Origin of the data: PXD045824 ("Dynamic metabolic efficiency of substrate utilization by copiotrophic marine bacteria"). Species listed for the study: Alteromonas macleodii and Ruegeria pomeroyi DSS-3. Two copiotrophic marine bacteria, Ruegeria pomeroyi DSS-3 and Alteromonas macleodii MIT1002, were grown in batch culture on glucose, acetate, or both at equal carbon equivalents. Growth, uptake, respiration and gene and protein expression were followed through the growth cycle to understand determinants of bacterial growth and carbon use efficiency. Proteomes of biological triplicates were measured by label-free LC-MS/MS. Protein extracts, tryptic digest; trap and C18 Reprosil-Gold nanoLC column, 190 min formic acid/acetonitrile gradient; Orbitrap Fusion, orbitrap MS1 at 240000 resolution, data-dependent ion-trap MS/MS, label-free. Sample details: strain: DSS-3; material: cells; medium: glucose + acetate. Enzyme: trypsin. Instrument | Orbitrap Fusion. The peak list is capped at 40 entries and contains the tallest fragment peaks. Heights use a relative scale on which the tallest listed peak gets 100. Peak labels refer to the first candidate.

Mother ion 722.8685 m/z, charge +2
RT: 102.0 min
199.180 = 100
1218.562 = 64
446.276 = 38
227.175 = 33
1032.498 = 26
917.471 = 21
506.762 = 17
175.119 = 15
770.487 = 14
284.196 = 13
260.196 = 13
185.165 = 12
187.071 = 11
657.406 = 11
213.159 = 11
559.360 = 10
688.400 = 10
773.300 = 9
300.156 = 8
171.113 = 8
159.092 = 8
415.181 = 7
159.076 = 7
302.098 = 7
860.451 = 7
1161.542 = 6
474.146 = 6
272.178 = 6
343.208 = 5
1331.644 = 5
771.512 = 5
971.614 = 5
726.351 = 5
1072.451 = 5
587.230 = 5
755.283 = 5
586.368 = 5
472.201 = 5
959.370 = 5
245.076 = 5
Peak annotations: y2 260.196; y3 446.276; y4 559.360; y5 688.400; y7 860.451; y8 917.471; y9 1032.498; y10 1161.542; y11 1218.562; y12 1331.644; b2 227.175; b3 284.196; a2 199.180; int. GE-CO 159.076; int. LG 171.113; int. GE 187.071; int. ED 245.076; int. LGE 300.156; int. GED 302.098; int. LGED 415.181; imm. W 159.092
Candidate peptides:
1) LLGEDGGDEIWLK (99%)
Modifications: none
Calculated monoisotopic mass: 1443.7246 Da
Share of listed intensity explained: 73%
Cleavages seen: 10 of 12
Organism: Ruegeria pomeroyi
Order not shown by the fragments: G7-D8, L12-K13